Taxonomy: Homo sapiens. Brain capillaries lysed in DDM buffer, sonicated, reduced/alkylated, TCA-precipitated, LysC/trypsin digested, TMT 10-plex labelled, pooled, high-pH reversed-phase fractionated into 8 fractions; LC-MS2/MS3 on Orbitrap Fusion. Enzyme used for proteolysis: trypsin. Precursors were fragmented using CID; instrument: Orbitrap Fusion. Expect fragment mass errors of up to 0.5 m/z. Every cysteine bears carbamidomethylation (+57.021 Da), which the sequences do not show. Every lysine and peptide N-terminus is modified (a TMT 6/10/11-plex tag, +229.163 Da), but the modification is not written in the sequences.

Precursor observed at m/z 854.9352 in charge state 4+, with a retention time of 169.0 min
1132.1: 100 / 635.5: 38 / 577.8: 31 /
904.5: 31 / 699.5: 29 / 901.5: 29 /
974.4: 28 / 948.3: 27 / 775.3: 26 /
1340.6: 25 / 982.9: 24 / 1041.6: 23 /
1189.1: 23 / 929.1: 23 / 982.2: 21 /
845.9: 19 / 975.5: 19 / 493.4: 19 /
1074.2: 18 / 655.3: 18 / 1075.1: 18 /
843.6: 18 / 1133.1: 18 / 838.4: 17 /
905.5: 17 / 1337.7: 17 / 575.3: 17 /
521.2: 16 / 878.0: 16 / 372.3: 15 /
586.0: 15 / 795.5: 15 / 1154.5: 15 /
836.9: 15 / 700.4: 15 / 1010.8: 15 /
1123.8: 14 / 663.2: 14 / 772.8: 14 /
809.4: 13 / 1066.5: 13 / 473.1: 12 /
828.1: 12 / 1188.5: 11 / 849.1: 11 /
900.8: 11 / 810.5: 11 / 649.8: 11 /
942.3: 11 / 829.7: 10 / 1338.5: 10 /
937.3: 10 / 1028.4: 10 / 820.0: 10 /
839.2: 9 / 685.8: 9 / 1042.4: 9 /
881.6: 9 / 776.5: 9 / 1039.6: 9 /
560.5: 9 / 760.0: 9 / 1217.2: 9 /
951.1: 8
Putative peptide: RQNDLEANVQFQQYLADLHEAETWIR
P(correct): 0.99
Monoisotopic mass: 3415.7112 Da; Bond coverage: 12 of 25; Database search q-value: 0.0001; Source protein: Spectrin alpha chain, erythrocytic 1 (SPTA1, P02549); Species: Homo sapiens; Measured neutral mass: 3415.712 Da
Peak assignments: 372.3 (b4++), 493.4 (b6++), 575.3 (y4), 577.8 (y9++), 586.0 (b8++), 635.5 (b9++ or y10++), 699.5 (b10++), 775.3 (y6), 776.5 (y6 M+1), 836.9 (b12++), 838.4 (b5-H2O or b19+++), 904.5 (y7), 905.5 (y7 M+1), 937.3 (y15++), 1010.8 (y16++), 1041.6 (y8), 1042.4 (y8 M+1), 1132.1 (b17++), 1154.5 (y9), 1188.5 (b18++), 1337.7 (y22++), 1340.6 (y11)